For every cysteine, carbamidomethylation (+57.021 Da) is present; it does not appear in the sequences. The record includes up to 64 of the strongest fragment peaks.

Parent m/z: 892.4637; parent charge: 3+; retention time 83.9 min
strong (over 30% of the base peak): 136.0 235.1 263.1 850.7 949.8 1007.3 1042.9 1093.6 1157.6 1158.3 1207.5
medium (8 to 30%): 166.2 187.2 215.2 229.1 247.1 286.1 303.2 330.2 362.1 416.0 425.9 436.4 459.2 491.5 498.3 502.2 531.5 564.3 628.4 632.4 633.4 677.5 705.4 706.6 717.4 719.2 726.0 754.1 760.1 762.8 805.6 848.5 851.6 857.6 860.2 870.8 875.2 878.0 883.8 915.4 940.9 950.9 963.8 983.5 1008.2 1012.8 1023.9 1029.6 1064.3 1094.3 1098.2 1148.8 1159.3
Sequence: VYVETADPFERELYLGYVLDRK
Confidence in the match: high
Modified residues: none
Mass error: +1.9 ppm
Intensity explained: 54%
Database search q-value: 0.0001
Organism: Methylorubrum extorquens
Annotation:
303.2 → y2
531.5 → y4
850.7 → y7
425.9 → y7 2+
963.8 → y8
949.8 → y15 2+
1007.3 → y16 2+
1042.9 → y17 2+
1157.6 → y19 2+
1207.5 → y20 2+
805.6 → y20 3+
263.1 → b2
491.5 → b4
719.2 → b12 2+
1023.9 → b17 2+
1064.3 → b18-H2O 2+
235.1 → a2
136.0 → imm(Y)
851.6 → y7 isotope

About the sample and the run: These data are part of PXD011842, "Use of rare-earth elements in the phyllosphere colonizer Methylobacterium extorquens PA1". Organism of origin: Methylorubrum extorquens PA1. The sample: strain: PA1; material: bacterial cells. Digestion: trypsin. Setup: Orbitrap Fusion, HCD. Fragment masses are of low resolution, good to about 0.5 m/z.